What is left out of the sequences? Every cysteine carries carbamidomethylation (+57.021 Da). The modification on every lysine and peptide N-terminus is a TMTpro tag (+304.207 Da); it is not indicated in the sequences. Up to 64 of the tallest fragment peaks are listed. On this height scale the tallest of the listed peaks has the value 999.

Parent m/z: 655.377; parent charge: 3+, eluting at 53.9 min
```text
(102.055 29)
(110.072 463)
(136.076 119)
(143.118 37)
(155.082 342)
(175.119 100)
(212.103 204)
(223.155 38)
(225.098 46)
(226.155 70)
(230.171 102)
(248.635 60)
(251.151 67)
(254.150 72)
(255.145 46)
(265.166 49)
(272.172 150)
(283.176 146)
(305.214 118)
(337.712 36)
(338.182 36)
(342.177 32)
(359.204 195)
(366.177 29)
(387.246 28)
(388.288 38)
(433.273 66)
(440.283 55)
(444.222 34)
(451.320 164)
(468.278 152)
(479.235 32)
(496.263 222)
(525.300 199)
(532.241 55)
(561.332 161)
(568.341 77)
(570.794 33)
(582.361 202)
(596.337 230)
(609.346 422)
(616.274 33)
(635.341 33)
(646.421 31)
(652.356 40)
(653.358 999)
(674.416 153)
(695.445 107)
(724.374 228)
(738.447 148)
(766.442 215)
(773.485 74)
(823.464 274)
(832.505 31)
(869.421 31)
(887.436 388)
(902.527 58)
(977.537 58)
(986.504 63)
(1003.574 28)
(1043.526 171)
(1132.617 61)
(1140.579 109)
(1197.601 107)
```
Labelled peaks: y1 +K at 451.320 | y2 +M at 582.361 | y3 +L at 695.445 | y4 +H at 832.505 | b1 +Q at 433.273 | b2 +Q at 561.332 | b3 +I at 674.416 | b4 +V at 773.485 | b5 +E at 902.527 | b6 +T at 1003.574 | b7 +E at 1132.617 | b8^2 +H at 635.341 | a3 at 646.421 | imm(E) at 102.055 | imm(H) at 110.072 | tag ion at 305.214
Match: QQIVETEHLMK
Posterior probability: 99%
Modified residues: only the fixed ones; Formula: C74[13C]14H148N18[15N]4O25S; Theoretical neutral mass: 1963.1058 Da; Bonds covered: 10 of 10; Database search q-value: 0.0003; Observed mass: 1963.109 Da
Likely co-fragmented peptide: YGAGIGPGVYDIHSPR/3 at m/z 655.02, with y1 at 175.119 | y2 at 272.172 | y3 at 359.204 | y4 at 496.263 | b2 at 525.300 | b3 at 596.337 | y5 at 609.346 | b4 at 653.358 | y6 at 724.374 | b5 at 766.442 | b6 at 823.464 | y7 at 887.436 | b8 at 977.537 | y8 at 986.504 | y9 at 1043.526 | y10 at 1140.579 | y11 at 1197.601

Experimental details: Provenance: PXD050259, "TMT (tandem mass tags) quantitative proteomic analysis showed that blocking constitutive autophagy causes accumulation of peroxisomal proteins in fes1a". The sample is from Arabidopsis thaliana. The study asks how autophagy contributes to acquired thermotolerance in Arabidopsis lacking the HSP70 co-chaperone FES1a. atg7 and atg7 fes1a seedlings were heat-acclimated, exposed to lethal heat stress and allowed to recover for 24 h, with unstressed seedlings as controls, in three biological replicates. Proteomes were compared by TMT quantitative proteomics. Conditions of this sample: material: seedlings; medium: MS solid medium. Protease used: trypsin. Fragment spectra were generated by HCD and measured on Q Exactive HF.